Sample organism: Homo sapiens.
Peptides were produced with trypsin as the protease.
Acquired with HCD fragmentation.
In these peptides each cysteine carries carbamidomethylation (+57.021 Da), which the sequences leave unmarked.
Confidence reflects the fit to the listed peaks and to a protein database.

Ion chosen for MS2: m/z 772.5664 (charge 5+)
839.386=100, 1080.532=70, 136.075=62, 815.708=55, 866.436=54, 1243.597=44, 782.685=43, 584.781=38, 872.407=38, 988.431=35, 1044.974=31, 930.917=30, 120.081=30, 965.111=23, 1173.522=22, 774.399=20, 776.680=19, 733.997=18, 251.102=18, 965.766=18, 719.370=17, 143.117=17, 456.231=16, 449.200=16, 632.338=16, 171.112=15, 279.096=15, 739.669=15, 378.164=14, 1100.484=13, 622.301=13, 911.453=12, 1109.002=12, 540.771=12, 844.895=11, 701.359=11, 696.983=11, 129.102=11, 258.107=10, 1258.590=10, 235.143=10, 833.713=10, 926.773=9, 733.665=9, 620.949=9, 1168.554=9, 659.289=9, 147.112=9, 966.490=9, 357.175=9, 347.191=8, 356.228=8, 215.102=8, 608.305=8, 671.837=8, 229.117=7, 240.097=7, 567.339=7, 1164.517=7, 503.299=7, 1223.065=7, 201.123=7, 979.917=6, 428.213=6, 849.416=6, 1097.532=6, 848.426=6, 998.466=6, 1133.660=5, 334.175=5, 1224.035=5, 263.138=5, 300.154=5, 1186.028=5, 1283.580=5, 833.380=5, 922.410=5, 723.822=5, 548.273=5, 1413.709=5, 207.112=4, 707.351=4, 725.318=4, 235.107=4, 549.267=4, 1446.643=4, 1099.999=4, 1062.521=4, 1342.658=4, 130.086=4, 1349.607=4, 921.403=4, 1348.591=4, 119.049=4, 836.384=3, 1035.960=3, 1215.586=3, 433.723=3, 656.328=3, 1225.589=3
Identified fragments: 120.08: imm. F | 129.10: y1-H2O | 130.09: y1-NH3 | 136.08: imm. Y | 143.12: int. VA-CO | 147.11: y1 | 171.11: int. VA | 201.12: int. VE-CO | 207.11: int. SF-CO | 215.10: int. VD | 229.12: int. VE | 235.11: int. SF | 235.14: int. YV-CO | 240.10: int. EQ-H2O | 251.10: int. DY-CO | 258.11: int. EQ | 263.14: int. YV | 279.10: int. DY | 300.15: int. AVE | 334.18: int. SFV | 347.19: y3 | 356.23: b3 | 357.18: int. VEQ | 378.16: int. VDY | 428.21: int. AVEQ | 433.72: b7 2+ | 449.20: int. SFVD | 456.23: y8 2+ | 503.30: b4 | 540.77: b9 2+ | 549.27: y10 2+ | 584.78: y11 2+ | 620.95: y17 3+ | 622.30: b10 2+ | 632.34: b5 | 659.29: y18 3+ | 671.84: b11 2+ | 696.98: y19 3+ | 701.36: b6-H2O | 707.35: b12 2+ | 719.37: b6 | 723.82: y13 2+ | 739.67: y20 3+ | 774.40: y7 | 782.69: y21 3+ | 815.71: y22 3+ | 836.38: y15-NH3 2+ | 839.39: y23 3+ | 844.90: y15 2+ | 848.43: b7-H2O | 849.42: b7-NH3 | 866.44: b7 | 872.41: y24 3+ | 911.45: y8 | 922.41: y17-NH3 2+ | 926.77: y25 3+ | 930.92: y17 2+ | 965.11: y26 3+ | 979.92: y18-NH3 2+ | 988.43: y18 2+ | 1035.96: y19-H2O 2+ | 1044.97: y19 2+ | 1062.52: b9-H2O | 1080.53: b9 | 1100.00: y20-H2O 2+ | 1100.48: y20-NH3 2+ | 1109.00: y20 2+ | 1164.52: y21-H2O 2+ | 1168.55: y11 | 1173.52: y21 2+ | 1223.07: y22 2+ | 1225.59: b10-H2O | 1243.60: b10 | 1283.58: y12 | 1342.66: b11 | 1413.71: b12 | 1446.64: y13
Peptide call: KNIFESFVDYVAVEQLDGDNKYDAGEHGLQEAEK picked at isotope +1
Confidence in the match: probable
Could also be: -
Calculated monoisotopic mass: 3856.8068 Da
Explained intensity: 88%
Backbone bonds with an ion: 24 of 33
Protein's organism: Homo sapiens
Measured neutral mass: 3857.796 Da (M+1 peak)
Stretches of unproven order: K1-I3, G18-D19, N20-K21, G25-E26, G28-E31, A32-E33